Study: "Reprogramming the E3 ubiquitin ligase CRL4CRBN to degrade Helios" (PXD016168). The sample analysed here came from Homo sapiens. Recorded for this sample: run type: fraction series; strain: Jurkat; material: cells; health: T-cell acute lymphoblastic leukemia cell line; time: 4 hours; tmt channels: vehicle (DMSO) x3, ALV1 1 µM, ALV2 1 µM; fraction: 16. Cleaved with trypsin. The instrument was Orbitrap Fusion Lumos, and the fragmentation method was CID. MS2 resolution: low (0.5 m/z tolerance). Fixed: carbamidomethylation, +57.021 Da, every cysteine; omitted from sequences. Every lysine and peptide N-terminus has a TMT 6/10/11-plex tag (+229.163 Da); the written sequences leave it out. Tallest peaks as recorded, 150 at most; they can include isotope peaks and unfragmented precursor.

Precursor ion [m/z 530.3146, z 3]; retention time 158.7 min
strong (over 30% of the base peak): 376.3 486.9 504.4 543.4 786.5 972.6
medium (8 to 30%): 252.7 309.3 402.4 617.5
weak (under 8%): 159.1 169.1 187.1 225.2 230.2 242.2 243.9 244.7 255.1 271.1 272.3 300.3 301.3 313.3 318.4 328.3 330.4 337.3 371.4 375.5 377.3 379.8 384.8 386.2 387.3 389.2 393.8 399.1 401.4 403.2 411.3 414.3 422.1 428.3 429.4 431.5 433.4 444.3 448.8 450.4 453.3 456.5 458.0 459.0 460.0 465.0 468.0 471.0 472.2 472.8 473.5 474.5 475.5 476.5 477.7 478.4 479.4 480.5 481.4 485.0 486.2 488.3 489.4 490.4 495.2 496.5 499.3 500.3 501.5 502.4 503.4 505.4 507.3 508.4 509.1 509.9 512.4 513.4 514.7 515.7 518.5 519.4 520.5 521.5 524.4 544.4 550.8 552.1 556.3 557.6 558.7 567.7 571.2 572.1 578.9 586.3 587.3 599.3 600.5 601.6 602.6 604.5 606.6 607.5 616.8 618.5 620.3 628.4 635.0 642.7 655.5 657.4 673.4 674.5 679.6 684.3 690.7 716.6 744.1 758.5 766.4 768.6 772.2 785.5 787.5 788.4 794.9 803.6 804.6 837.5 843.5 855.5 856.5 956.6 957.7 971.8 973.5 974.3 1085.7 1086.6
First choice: PCVSIWLQK (confidence 99%)
Mods: only the fixed ones
Mass error: +0.4 ppm
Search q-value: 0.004
Order not shown by the fragments: P1-V3
Peak labels: 159.1 Imm-W | 252.7 y2(2+) | 309.3 y3(2+) | 376.3 y1 | 377.3 y1+i | 384.8 b5-H2O(2+) | 402.4 y4(2+) | 459.0 y5(2+) | 486.9 b6(2+) | 504.4 y2 | 505.4 y2+i | 543.4 b7(2+) | 586.3 b3 | 587.3 b3+i | 607.5 b8(2+) | 617.5 y3 | 618.5 y3+i | 655.5 b4-H2O | 673.4 b4 | 674.5 b4+i | 786.5 b5 | 787.5 b5+i | 803.6 y4 | 804.6 y4+i | 972.6 b6 | 973.5 b6+i